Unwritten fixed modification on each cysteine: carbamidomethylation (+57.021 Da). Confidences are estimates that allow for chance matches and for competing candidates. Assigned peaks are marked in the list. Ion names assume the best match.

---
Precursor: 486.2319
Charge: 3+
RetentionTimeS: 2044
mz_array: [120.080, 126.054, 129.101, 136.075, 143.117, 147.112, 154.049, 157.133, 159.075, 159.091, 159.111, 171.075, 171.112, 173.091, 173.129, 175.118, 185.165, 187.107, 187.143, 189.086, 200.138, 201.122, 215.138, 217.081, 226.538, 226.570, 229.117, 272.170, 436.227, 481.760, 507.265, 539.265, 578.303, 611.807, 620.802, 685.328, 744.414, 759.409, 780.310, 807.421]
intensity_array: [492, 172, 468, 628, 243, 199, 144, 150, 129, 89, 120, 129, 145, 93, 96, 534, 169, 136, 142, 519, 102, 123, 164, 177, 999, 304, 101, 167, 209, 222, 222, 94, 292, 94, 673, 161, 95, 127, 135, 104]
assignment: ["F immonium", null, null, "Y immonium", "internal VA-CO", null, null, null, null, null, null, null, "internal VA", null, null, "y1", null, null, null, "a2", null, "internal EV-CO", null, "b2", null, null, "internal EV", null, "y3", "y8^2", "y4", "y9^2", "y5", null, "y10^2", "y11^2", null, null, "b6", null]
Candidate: SEYDREVAAFNR
Probability correct: 99%
Lower-ranked matches: none
PTMs: none; Elemental formula: C62H93N19O22; Calculated monoisotopic mass: 1455.6743 Da; Precursor mass error: -0.3 ppm; Explained intensity: 53%; Bonds covered: 9 of 11; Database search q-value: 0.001

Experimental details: Conditions of this sample: material: tomb wall material. Enzymatic digestion was performed using trypsin. Mass spectrometer: Orbitrap Exploris 480. Fragmentation method: HCD.